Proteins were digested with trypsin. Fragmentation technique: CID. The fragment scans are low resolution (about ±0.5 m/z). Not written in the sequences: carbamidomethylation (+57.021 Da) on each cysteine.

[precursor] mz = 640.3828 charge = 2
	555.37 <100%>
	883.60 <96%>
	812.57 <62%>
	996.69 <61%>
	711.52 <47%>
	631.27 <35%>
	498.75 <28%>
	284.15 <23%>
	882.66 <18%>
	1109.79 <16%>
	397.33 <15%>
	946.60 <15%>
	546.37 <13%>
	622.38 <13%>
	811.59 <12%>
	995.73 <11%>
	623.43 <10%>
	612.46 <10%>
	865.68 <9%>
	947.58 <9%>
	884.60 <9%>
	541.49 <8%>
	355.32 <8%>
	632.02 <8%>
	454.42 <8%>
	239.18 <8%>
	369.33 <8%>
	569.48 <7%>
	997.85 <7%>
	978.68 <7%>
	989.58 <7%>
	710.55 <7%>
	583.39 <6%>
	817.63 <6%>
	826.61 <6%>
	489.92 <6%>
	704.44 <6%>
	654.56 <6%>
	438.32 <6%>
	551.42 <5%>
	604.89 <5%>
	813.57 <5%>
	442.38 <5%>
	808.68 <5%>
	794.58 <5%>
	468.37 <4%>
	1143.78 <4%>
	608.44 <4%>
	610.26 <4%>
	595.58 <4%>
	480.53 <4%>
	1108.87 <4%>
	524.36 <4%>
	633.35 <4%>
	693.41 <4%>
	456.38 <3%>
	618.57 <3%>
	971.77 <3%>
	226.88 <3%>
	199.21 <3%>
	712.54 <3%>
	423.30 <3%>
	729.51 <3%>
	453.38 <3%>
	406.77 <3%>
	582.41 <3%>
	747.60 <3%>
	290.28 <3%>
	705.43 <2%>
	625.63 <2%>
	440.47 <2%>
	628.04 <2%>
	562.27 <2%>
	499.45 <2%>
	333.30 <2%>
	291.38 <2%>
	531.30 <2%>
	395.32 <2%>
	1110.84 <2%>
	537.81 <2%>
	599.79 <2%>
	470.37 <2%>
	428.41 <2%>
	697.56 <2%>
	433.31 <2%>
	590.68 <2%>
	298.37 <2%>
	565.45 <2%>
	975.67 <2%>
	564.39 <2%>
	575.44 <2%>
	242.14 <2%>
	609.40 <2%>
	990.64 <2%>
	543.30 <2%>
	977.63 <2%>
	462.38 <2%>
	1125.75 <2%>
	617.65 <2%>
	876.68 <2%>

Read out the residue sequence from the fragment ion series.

The precursor sits at m/z 640.3828 with charge 2+, so the neutral mass is 1278.751 Da.

Series: y; read from: C-terminus; start: water plus a proton (19.018):
y(n) 291.38: +272.36 = an unassigned stretch
y(n) 454.42: +163.04 = Y
y(n) 583.39: +128.97 = E
y(n) 654.56: +71.17 = A
y(n) 711.52: +56.96 = G
y(n) 812.57: +101.05 = T
y(n) 883.60: +71.03 = A
y(n) 996.69: +113.09 = L/I
y(n) 1109.79: +113.10 = L/I
The whole peptide (MH+) lies 169.97 above the last y ion, matching a gap, perhaps A + V, or G + L/I

Starting from a proton (1.007), the b series reads from the N-terminus:
b(n) 284.15: +283.14 = a gap, perhaps P + W
b(n) 397.33: +113.18 = L/I
b(n) 468.37: +71.04 = A
b(n) 569.48: +101.11 = T
b(n) 697.56: +128.08 = a gap, perhaps K/Q, or A + G
b(n) 826.61: +129.05 = E
b(n) 989.58: +162.97 = Y
b(n) 1125.75: +136.17 = an unassigned stretch
Beyond the last b ion, up to the whole peptide (MH+, less water): 136.00 = an unassigned stretch

Sequence with mass gaps: <169.97>LLATGAEY<136.17><136.00>. I and L are not distinguished.

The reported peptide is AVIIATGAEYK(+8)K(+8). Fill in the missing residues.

The gap of 169.97 is AV, calculated 170.106.
The gap of 136.17 is K(+8), calculated 136.109.
The gap of 136.00 is K(+8), calculated 136.109.
Its calculated mass is 1278.752 Da, and the precursor gives 1278.751.

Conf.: 0.99
Annotated peaks:
y10 2+ 555.37
y8 883.60
y7 812.57
y9 996.69
y6 711.52
precursor-H2O 2+ 631.27
y9 2+ 498.75
b3 284.15
y10 1109.79
b4 397.33
y8 iso1 884.60
a6 541.49
y3 454.42
a4 369.33
b6 569.48
y9 iso1 997.85
y9-H2O 978.68
b10 989.58
y4 583.39
b9 826.61
y5 654.56
b6-H2O 551.42
y7 iso1 813.57
y7-H2O 794.58
b5 468.37
b7-H2O 608.44
y6-H2O 693.41
y6 iso1 712.54
a5 440.47
y2 291.38
y10 iso1 1110.84
b8 697.56
y4-H2O 565.45
b7-H2O iso1 609.40
b10 iso1 990.64
b11 1125.75